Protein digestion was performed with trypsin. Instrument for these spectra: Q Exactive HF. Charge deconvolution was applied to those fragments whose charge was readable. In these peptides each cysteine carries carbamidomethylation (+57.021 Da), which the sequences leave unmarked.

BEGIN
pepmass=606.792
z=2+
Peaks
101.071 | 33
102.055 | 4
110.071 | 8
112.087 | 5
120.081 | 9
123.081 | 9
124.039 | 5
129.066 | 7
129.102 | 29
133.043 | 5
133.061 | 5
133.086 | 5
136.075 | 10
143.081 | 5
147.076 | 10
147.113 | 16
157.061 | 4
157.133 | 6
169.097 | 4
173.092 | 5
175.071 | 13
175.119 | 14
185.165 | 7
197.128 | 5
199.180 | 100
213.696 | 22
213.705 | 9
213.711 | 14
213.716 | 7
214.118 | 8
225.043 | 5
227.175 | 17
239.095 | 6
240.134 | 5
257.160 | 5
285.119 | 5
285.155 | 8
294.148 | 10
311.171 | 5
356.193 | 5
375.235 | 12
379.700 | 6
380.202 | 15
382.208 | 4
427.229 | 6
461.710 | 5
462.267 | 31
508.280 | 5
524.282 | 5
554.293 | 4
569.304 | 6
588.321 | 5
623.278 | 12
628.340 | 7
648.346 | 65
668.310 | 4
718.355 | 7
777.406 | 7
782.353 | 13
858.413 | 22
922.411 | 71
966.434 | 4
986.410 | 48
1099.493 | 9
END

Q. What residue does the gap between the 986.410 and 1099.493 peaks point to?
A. The two peaks differ by 113.083; this matches leucine or isoleucine (L/I), residue mass 113.084.

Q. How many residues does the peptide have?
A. Residues: 10.

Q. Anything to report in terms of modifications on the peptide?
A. Yes; oxidation on M4 and oxidation on M9.

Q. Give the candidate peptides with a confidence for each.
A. LIGM[Oxidation]NCTLM[Oxidation]K, probability 99%

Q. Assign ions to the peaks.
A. 129.10 (y1-H2O), 133.04 (immonium C(cam)), 147.11 (y1), 199.18 (a2), 227.18 (b2), 294.15 (y2), 508.28 (y4), 668.31 (y5), 718.36 (y6-CH4SO), 782.35 (y6), 922.41 (y8-CH4SO), 986.41 (y8), 1099.49 (y9)

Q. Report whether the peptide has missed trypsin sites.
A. The peptide contains none.

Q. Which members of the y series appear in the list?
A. y1, y2, y4, y5, y6, y8 and y9.

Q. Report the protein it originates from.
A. Ribonucleoside-diphosphate reductase subunit M2 (RRM2, P31350), residues 312 to 321.